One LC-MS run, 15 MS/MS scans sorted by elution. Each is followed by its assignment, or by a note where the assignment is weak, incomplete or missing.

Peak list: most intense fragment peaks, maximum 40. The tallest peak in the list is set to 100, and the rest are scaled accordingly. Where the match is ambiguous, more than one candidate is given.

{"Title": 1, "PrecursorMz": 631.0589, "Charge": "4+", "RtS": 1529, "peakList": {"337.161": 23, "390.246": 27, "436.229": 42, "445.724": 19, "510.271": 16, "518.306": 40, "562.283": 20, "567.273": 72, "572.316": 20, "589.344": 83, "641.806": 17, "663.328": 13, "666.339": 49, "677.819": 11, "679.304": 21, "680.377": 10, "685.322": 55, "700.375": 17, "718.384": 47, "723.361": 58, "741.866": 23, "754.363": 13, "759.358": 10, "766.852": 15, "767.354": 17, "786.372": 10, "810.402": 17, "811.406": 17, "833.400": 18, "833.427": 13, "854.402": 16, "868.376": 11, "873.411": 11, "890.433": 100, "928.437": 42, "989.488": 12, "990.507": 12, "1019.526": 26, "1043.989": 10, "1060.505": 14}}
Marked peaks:
  337.161 b3
  390.246 y3
  436.229 b4
  445.724 y8^2
  518.306 y4
  567.273 b5
  572.316 y5-NH3
  589.344 y5
  641.806 b12^2
  666.339 b6
  677.819 y12^2
  685.322 b13^2
  700.375 y6-H2O
  718.384 y6
  723.361 b7
  741.866 y13^2
  766.852 b14^2
  767.354 b14^2 M+1
  833.400 y7
  854.402 b8
  873.411 y8-NH3
  890.433 y8
  928.437 y17^2
  989.488 y9
Assignment: HQAVMVGMGQKDSYVGDEAQSKR (confidence 99%)

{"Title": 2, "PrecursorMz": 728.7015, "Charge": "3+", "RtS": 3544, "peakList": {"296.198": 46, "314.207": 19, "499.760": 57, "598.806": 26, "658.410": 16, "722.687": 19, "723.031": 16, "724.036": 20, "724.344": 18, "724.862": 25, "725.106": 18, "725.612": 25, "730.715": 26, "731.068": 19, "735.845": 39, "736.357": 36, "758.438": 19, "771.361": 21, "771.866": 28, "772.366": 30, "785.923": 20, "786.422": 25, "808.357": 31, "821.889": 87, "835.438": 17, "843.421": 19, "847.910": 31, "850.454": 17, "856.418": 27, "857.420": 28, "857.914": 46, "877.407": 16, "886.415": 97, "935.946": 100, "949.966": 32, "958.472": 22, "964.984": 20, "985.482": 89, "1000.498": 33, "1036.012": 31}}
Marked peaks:
  296.198 b3-H2O
  314.207 b3
  722.687 parent-H2O^3
  723.031 parent-NH3^3
  735.845 y13^2
  771.361 y14^2
  771.866 y14^2 M+1
  772.366 y14^2 M+2
  821.889 y15^2
  877.407 y16-H2O^2
  886.415 y16^2
  935.946 y17^2
  985.482 y18^2
  1036.012 y19^2
Assignment: LTVVETAGFGDQINKDDSFK (confidence 90%)

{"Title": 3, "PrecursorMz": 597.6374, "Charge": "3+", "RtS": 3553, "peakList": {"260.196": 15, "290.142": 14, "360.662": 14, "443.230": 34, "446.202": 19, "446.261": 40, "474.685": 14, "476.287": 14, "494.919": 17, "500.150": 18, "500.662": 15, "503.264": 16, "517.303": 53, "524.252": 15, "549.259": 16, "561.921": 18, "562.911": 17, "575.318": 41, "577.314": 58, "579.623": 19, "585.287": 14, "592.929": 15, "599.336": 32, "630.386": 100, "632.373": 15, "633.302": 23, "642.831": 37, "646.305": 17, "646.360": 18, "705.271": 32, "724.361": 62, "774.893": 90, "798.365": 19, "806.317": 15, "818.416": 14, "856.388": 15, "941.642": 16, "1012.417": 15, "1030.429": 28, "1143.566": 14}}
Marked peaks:
  260.196 y2
  446.261 y4
  517.303 y5
  577.314 y11^2
  630.386 y6
  642.831 y12^2
  724.361 y13^2
  774.893 y14^2
  1030.429 b9-H2O
Assignment: ELTYMHSEGILAGELK (confidence 99%)

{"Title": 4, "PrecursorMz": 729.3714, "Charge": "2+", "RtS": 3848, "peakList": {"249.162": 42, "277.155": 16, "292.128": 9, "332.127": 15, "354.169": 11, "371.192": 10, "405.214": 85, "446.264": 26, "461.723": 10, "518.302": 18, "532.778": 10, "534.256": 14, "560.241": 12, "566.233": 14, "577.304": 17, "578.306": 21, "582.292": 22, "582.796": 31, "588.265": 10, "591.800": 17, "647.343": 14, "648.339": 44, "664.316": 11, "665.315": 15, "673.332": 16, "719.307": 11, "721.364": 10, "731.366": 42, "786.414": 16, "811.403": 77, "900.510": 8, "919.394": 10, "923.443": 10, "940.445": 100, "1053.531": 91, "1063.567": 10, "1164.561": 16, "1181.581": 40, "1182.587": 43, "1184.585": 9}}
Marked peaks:
  249.162 a2
  277.155 b2
  292.128 int(YQ)
  332.127 int(AME)
  371.192 int(QIE)
  405.214 b3
  446.264 y4
  461.723 y8-H2O^2
  518.302 b4
  534.256 int(YQIE)
  577.304 y5
  582.292 y10-H2O^2
  582.796 y10-H2O^2 M+1
  647.343 b5
  648.339 y6
  664.316 y11-NH3^2
  811.403 y7
  940.445 y8
  1053.531 y9
  1164.561 y10-NH3
  1181.581 y10
  1182.587 y10 M+1
Assignment: LYQIEYAMEAVK (confidence 99%)

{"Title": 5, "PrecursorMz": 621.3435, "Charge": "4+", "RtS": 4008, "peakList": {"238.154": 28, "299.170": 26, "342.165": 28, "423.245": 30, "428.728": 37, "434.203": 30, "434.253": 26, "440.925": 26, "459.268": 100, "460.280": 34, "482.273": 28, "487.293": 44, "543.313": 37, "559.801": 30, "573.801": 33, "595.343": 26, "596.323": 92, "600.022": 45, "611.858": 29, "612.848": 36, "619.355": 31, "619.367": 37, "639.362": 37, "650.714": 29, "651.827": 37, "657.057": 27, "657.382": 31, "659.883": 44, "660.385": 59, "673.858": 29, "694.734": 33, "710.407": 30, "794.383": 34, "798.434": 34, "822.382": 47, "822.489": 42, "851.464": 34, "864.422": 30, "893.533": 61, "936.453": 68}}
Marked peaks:
  459.268 y4
  573.801 b11-H2O^2
  596.323 y5
  600.022 y16^3
  659.883 y12^2
  660.385 y12^2 M+1
  694.734 y19^3
  794.383 a8
  822.382 b8
  822.489 y7
  893.533 y8
Assignment: (-17.03)-QTTSNLGHLTKPSIQALIHGLNR (confidence 90%)

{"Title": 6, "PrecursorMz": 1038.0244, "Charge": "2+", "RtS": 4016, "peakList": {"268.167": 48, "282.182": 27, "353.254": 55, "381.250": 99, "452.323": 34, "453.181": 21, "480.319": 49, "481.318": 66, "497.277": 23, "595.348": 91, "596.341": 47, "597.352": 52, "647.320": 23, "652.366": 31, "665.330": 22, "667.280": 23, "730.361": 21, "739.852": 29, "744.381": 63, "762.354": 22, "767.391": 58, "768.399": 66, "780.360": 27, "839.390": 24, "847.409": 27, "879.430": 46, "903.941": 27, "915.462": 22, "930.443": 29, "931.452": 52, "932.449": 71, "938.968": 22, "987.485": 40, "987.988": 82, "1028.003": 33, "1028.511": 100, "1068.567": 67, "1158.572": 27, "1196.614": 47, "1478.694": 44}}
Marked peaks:
  647.320 b6-H2O
  665.330 b6
  730.361 y6
  762.354 b7-H2O
  780.360 b7
  879.430 b8
  1068.567 y9
  1196.614 y11
Assignment: LGMYTVDVGAPQLSMHSIR (confidence 90%)

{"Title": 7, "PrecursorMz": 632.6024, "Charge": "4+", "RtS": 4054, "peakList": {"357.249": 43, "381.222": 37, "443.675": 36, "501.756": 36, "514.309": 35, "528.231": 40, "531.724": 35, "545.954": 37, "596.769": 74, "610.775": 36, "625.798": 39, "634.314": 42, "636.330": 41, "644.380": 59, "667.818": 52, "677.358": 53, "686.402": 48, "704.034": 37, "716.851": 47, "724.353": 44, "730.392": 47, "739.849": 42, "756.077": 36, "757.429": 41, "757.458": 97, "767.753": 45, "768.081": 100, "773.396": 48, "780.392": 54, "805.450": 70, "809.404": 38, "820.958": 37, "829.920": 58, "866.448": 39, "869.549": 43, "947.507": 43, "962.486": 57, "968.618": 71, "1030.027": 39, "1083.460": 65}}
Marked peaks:
  357.249 y3
  677.358 y18^3
  767.753 y21^3
  768.081 y21^3 M+1
  780.392 b14^2
  805.450 y22^3
  829.920 b15^2
  869.549 y8
  968.618 y9
Assignment: LILGTHTSDEQNHLVIASIQLPK (confidence 90%)

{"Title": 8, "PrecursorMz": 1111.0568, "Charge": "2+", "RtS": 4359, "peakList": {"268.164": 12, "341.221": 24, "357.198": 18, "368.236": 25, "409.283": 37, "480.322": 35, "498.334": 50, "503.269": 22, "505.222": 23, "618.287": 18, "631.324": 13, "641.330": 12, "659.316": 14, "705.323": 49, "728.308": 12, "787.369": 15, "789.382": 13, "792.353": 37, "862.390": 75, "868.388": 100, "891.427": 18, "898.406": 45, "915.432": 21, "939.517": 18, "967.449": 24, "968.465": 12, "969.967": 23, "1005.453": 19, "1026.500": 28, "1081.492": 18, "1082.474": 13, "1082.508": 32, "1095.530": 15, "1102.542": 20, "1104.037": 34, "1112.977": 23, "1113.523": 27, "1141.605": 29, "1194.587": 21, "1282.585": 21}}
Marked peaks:
  409.283 b4-H2O
  480.322 b5-H2O
  498.334 b5
  505.222 y4
  792.353 y7
  862.390 y16^2
  891.427 y8
  939.517 b10
  1102.542 parent-NH3^2
  1282.585 y11
Assignment: VIITAPSADAPMYVMGVNEDK (confidence 90%)

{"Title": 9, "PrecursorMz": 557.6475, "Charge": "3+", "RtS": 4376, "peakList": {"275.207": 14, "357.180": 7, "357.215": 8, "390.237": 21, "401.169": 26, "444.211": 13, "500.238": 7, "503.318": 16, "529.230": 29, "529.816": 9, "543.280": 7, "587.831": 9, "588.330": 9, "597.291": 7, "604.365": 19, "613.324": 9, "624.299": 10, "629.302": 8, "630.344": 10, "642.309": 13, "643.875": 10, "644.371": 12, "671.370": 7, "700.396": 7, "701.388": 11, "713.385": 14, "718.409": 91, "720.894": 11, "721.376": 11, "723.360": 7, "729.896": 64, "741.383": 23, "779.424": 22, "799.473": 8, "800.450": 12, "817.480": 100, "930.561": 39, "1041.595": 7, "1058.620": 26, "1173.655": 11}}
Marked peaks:
  275.207 y2
  357.180 int(LDQ)
  357.215 int(LDK)
  390.237 y3
  401.169 int(GDLD)
  444.211 int(NTLD)
  503.318 y4
  529.816 y9^2
  604.365 y5
  613.324 b6
  643.875 y11^2
  644.371 y11^2 M+1
  700.396 y6-H2O
  701.388 y12^2
  713.385 a7
  718.409 y6
  720.894 y13-H2O^2
  721.376 y13-NH3^2
  723.360 b7-H2O
  729.896 y13^2
  741.383 b7
  779.424 y14^2
  799.473 y7-H2O
  800.450 y7-NH3
  817.480 y7
  930.561 y8
  1041.595 y9-NH3
  1058.620 y9
  1173.655 y10
Assignment: LVGDLDQIVNTLDKK (confidence 99%)

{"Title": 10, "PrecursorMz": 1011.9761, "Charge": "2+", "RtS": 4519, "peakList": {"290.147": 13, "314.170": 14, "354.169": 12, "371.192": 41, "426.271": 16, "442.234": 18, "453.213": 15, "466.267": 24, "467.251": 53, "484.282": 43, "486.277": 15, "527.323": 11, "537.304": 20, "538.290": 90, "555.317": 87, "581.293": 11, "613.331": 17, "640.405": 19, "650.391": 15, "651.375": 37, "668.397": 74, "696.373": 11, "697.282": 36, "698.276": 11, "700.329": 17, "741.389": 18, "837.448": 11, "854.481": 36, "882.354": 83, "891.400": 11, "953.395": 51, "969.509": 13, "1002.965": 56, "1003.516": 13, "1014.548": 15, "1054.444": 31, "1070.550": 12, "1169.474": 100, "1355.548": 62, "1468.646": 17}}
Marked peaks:
  290.147 y2
  314.170 int(ELA)
  354.169 b3-NH3
  371.192 b3
  453.213 y3
  466.267 b4-H2O
  467.251 b4-NH3
  484.282 b4
  527.323 a5
  537.304 b5-H2O
  538.290 b5-NH3
  555.317 b5
  640.405 a6
  650.391 b6-H2O
  651.375 b6-NH3
  668.397 b6
  697.282 y5
  837.448 b7-NH3
  854.481 b7
  882.354 y7
  891.400 y15^2
  953.395 y8
  969.509 b8
  1002.965 parent-H2O^2
  1054.444 y9
  1070.550 b9
  1169.474 y10
  1355.548 y11
  1468.646 y12
Assignment: QIELALWDTAGQEDYDR (confidence 99%)

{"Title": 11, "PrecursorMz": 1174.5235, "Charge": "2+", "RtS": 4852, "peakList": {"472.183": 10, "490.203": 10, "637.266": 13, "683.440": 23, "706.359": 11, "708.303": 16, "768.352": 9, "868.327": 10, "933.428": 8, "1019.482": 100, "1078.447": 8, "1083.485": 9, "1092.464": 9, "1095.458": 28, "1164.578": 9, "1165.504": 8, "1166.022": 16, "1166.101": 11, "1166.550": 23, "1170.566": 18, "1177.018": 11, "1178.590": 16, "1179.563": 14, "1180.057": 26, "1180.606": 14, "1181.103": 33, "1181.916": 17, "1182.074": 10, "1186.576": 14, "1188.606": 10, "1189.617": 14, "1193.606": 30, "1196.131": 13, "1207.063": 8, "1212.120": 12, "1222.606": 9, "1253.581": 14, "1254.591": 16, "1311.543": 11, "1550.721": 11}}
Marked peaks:
  472.183 b4-H2O
  490.203 b4
  637.266 b5
  706.359 y6
  708.303 b6
  868.327 b7
  1019.482 y9
  1095.458 b9
  1165.504 parent-H2O^2
  1166.550 y10
  1253.581 y11
  1254.591 y11 M+1
  1311.543 b11-H2O
Assignment: C(+57.02)LSEFAC(+57.02)NISFPDTSMEAIR (confidence 90%)

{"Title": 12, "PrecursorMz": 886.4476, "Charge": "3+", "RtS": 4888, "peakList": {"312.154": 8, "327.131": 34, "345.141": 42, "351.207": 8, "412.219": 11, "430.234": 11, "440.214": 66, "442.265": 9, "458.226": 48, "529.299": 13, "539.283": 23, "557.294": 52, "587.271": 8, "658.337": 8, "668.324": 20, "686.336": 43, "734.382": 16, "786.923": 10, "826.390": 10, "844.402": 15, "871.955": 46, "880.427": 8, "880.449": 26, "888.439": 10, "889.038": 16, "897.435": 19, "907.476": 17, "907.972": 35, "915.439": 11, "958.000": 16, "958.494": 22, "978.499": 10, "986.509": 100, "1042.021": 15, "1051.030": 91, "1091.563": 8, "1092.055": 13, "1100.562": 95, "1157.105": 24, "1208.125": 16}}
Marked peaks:
  327.131 b4-H2O
  345.141 b4
  351.207 y3
  430.234 a5
  440.214 b5-H2O
  458.226 b5
  529.299 a6
  539.283 b6-H2O
  557.294 b6
  658.337 a7
  668.324 b7-H2O
  686.336 b7
  826.390 b9-H2O
  844.402 b9
  871.955 y17^2
  880.449 parent-H2O^3
  897.435 b10-H2O
  907.476 y18^2
  907.972 y18^2 M+1
  915.439 b10
  958.000 y19^2
  958.494 y19^2 M+1
  986.509 y20^2
  1042.021 y21-H2O^2
  1051.030 y21^2
  1091.563 y22-H2O^2
  1092.055 y22-NH3^2
  1100.562 y22^2
  1157.105 y23^2
Assignment: DGATIVEGTAGNTGIGLAHIC(+57.02)NALGFK (confidence 90%)

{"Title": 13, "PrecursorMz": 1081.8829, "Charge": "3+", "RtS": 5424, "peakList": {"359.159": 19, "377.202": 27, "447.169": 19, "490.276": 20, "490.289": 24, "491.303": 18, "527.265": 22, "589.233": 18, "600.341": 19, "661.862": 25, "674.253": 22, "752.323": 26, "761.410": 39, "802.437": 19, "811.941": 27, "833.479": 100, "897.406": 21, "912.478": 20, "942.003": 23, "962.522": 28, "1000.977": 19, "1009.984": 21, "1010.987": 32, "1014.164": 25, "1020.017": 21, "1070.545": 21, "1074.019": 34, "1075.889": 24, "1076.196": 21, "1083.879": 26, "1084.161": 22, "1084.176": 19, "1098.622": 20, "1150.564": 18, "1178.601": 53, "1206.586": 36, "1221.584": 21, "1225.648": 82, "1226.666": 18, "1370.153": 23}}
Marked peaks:
  359.159 int(VSDG)
  377.202 y3
  490.289 y4
  661.862 b12^2
  761.410 b14^2
  802.437 b15-NH3^2
  833.479 y7
  962.522 y8
  1000.977 y18-H2O^2
  1009.984 y18^2
  1074.019 y19^2
  1075.889 parent-H2O^3
  1076.196 parent-NH3^3
  1178.601 y10
  1225.648 b11
Assignment: TVVIYGHLDVQPAQVSDGWDTEPFVLTEK (confidence 90%)

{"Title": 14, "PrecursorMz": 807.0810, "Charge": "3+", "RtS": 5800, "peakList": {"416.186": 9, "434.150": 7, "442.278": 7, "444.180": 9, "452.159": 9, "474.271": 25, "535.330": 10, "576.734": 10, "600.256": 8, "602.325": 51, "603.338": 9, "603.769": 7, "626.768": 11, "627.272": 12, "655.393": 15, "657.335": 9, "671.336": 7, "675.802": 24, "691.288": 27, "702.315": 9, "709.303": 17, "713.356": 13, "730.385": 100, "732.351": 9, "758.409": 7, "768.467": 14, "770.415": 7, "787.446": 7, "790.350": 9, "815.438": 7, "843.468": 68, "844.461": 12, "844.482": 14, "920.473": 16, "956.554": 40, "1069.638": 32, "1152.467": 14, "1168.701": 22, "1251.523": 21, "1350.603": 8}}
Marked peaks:
  434.150 b4-H2O
  452.159 b4
  474.271 y4
  535.330 y9^2
  602.325 y5
  691.288 b7-H2O
  709.303 b7
  713.356 y6-NH3
  730.385 y6
  790.350 b8-H2O
  843.468 y7
  956.554 y8
  1069.638 y9
  1152.467 b11
  1168.701 y10
  1251.523 b12
  1350.603 b13
Assignment: GFSC(+57.02)TGVVDNDVVLLLQQAIDR (confidence 90%)

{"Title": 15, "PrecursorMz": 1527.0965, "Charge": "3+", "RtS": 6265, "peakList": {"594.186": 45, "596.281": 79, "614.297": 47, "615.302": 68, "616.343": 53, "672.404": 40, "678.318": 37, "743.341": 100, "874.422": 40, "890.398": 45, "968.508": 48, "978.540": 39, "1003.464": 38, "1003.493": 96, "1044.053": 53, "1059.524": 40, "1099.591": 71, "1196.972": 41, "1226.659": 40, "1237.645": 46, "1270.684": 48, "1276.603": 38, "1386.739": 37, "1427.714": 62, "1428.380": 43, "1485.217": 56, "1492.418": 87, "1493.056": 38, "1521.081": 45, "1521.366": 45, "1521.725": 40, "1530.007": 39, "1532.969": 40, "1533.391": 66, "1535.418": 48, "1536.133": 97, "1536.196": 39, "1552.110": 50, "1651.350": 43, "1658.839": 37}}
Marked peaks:
  596.281 b5-H2O
  614.297 b5
  616.343 y5
  743.341 b6
  874.422 y7
  890.398 b7
  978.540 y17^2
  1003.464 y8
  1003.493 b8
  1099.591 y19^2
  1521.081 parent-H2O^3
Assignment: EGIQWEFIDFGMDLQAC(+57.02)IDLIEKPMGILSILEEEC(+57.02)IVPK (confidence 60%)

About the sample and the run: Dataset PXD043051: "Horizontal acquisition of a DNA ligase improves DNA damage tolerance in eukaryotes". In terms of species, the sample is from Adineta vaga. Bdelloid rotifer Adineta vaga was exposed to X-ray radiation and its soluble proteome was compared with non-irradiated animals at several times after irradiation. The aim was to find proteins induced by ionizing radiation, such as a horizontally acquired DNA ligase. The sample: material: whole animal soluble protein extract. The digestion used trypsin. Instrument for these spectra: timsTOF Pro.